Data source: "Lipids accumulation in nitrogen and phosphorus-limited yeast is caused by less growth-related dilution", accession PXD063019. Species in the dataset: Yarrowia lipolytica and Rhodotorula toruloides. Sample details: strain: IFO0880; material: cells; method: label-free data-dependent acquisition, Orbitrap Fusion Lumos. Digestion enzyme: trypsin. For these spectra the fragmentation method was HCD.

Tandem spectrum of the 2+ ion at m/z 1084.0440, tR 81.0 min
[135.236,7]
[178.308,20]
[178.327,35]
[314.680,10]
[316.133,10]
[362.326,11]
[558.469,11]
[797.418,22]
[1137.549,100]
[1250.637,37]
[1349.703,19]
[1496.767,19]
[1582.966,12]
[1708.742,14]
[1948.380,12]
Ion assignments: 797.42 is y7, 1137.55 is y10, 1250.64 is y11, 1349.70 is y12, 1496.77 is y13, 316.13 is b2
Shortlist:
1) EWVQGAFVLPNEPIPDEAR - 0.90
PTMs: none
Elemental formula: C99H147N25O30
Precursor mass error: -0.5 ppm
Backbone bonds with an ion: 6 of 18
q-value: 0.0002